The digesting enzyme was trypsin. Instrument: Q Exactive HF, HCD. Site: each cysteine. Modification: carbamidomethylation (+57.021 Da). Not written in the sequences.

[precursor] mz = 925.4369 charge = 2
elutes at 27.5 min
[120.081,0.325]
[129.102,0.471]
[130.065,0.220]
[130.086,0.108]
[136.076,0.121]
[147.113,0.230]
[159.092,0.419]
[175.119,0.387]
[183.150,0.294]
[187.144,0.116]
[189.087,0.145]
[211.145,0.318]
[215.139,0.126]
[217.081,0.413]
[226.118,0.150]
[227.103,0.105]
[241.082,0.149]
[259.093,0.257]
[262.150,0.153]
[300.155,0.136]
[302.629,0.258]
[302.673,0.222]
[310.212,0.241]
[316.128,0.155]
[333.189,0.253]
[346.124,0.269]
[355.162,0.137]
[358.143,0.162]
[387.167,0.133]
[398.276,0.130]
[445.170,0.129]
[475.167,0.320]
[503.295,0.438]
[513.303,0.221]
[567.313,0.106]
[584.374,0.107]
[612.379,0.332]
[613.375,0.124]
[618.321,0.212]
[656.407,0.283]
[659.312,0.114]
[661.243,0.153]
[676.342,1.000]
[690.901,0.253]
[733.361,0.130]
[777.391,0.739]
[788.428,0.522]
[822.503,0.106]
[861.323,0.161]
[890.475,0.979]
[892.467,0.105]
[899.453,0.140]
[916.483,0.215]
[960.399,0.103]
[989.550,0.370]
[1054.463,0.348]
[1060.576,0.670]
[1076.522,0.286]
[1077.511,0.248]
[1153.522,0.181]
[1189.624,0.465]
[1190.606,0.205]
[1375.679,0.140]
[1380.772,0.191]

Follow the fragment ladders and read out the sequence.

The precursor ion at m/z 925.4369 carries charge 2+, so its neutral mass is 1848.859 Da.

y-ion ladder, read starting at the C-terminus, from H2O plus a proton (19.018):
y1 175.119: +156.101 = R
y ion 676.342: +501.223 = an unread stretch
y ion 777.391: +101.049 = T
y ion 890.475: +113.084 = L/I
y ion 989.550: +99.075 = V
y ion 1060.576: +71.026 = A
y ion 1189.624: +129.048 = E
Remaining mass between the last y ion and MH+: 660.24 = an unread stretch

In the b series, reading runs from the N-terminus and begins at a proton (1.007):
b2 217.081: +216.074 = a gap (could be D + T, or E + S, in either order)
b3 346.124: +129.043 = E
b4 475.167: +129.043 = E
b5 661.243: +186.076 = W
b7 861.323: +200.080 = a gap (could be A + E, in either order)
b8 960.399: +99.076 = V

The steps fix (216.074 Da)EEWEAVLT(501.223 Da)R, where a mass stands for residues that they leave open. Leu and Ile weigh the same, so both are written L.

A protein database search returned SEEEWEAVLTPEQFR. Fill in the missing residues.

The gap of 216.074 is SE, calculated 216.075.
The gap of 501.223 is PEQF, calculated 501.222.
The whole peptide comes to 1848.853 Da, against 1848.859 measured.

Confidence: 99%
Assignments:
120.081  F immonium
159.092  W immonium
175.119  y1+
187.144  int LT-CO
189.087  a2+
215.139  int LT
217.081  b2+
227.103  int PE
241.082  int EE-H2O
259.093  int EE
300.155  int EAV
316.128  int EW
346.124  b3+
355.162  int PEQ
387.167  int WEA
445.170  int EEW
475.167  b4+
659.312  y5-NH3+
661.243  b5+
676.342  y5+
777.391  y6+
861.323  b7+
890.475  y7+
960.399  b8+
989.550  y8+
1060.576  y9+
1189.624  y10+
1375.679  y11+
Probably co-isolated: VDKGLVPLVGSNDESWCQGLDGLASR [z=3] - y2+ 262.150, y3+ 333.189, y5+ 503.295, b5+ 513.303, y6+ 618.321, y8+ 788.428, b8+ 822.503, y9+ 916.483